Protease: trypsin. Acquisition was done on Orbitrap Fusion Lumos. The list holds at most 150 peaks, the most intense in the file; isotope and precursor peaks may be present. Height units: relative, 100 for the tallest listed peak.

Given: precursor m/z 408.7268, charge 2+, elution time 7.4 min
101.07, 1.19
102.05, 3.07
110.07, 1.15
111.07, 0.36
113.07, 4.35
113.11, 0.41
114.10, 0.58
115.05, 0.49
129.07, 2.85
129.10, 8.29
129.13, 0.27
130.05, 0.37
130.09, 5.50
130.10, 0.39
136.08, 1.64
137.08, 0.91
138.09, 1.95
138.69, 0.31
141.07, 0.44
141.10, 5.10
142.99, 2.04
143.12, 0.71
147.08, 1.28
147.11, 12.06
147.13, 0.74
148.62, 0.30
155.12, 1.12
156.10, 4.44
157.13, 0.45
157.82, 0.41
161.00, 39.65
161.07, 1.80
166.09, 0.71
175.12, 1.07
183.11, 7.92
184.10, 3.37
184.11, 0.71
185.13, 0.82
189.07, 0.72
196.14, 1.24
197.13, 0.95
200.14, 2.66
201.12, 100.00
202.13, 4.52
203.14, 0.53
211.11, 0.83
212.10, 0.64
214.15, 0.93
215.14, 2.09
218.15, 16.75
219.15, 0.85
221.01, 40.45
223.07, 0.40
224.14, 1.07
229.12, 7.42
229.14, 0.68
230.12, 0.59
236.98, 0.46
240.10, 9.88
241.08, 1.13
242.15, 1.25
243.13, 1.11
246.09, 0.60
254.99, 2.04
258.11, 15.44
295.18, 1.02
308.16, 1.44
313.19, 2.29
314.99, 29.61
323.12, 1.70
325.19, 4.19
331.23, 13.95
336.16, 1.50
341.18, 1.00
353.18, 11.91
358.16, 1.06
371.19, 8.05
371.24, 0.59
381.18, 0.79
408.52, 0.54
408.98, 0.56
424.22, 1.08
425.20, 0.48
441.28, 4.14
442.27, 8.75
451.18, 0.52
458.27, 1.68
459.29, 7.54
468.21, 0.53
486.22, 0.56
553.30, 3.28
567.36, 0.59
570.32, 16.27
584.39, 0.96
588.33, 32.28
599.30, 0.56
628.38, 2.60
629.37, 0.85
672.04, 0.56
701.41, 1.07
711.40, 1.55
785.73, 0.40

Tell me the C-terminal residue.
It is lysine (K).

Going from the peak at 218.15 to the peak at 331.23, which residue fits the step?
Gap 113.08: leucine or isoleucine (L/I), residue mass 113.08.

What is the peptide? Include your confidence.
DLEQLAK [fairly confident]; else DIEQIAK [doubtful]

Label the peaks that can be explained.
a_2 at 201.12; y_5 at 588.33; y_2 at 218.15; y_5-H2O at 570.32; int. EQ at 258.11; y_3 at 331.23; y_1 at 147.11; int. LEQ-H2O at 353.18; int. EQ-H2O at 240.10; y_4-NH3 at 442.27; y_1-H2O at 129.10; int. LEQ at 371.19; y_4 at 459.29; b_2 at 229.12; y_1-NH3 at 130.09; a_2 M+1 at 202.13; y_4-H2O at 441.28; E immonium at 102.05; y_2-H2O at 200.14; int. QLA at 313.19; int. LE-CO at 215.14; int. QL at 242.15; Q immonium at 101.07; int. LE at 243.13; y_6 at 701.41; b_3 at 358.16; int. QL-CO at 214.15; y_2 M+1 at 219.15; b_2-H2O at 211.11; int. LA at 185.13; int. EQ-CO at 230.12; b_5 at 599.30; b_4 at 486.22; int. LA-CO at 157.13

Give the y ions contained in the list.
y1, y2, y3, y4, y5 and y6.